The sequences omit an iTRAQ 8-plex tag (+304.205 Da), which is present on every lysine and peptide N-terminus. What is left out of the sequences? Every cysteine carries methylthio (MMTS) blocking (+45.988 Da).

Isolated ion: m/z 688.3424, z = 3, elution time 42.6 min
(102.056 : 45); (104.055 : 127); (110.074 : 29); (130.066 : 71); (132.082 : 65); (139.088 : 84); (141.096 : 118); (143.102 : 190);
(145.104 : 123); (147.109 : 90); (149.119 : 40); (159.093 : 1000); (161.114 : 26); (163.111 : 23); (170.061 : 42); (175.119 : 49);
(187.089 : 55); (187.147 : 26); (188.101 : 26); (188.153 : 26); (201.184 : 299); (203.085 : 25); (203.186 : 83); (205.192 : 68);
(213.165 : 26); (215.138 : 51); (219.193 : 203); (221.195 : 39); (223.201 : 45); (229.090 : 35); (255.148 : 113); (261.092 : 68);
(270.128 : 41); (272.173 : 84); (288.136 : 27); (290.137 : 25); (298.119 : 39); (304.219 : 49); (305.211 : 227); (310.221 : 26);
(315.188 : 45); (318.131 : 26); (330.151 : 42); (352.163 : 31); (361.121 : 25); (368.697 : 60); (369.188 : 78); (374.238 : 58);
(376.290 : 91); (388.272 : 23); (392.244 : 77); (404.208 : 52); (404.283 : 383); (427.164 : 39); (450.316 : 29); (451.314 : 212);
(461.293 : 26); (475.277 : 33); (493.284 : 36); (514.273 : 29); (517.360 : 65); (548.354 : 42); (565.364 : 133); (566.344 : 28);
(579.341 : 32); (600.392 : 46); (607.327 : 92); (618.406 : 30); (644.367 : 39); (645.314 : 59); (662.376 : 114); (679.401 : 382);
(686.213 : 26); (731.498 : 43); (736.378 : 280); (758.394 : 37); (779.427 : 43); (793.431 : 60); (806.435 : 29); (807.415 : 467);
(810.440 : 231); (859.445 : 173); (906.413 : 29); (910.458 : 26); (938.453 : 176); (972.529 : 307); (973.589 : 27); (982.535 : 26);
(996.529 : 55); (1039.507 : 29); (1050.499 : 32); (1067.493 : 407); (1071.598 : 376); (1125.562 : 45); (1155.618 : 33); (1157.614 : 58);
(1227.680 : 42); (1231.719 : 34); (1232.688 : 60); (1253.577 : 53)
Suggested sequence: STNEAMEWMNNK (99%)
Theoretical neutral mass: 2062.0073 Da
Bonds covered: 11 of 11
Protein's organism: Homo sapiens
Neutral mass: 2062.005 Da
Ions assigned: 451.314 y1 | 565.364 y2 | 679.401 y3 | 810.440 y4 | 996.529 y5 | 1125.562 y6 | 392.244 b1 | 493.284 b2 | 607.327 b3 | 736.378 b4 | 807.415 b5 | 938.453 b6 | 1067.493 b7 | 1253.577 b8 | 662.376 y3-NH3 | 793.431 y4-NH3 | 475.277 b2-H2O | 579.341 a3 | 910.458 a6 | 203.085 internal AM | 229.090 internal NN | 261.092 internal ME | 102.056 immonium E | 104.055 immonium M | 159.093 immonium W | 305.211 whole tag

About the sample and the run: The sample derives from Homo sapiens. For digestion, trypsin was used. The measurements were made on TripleTOF 5600.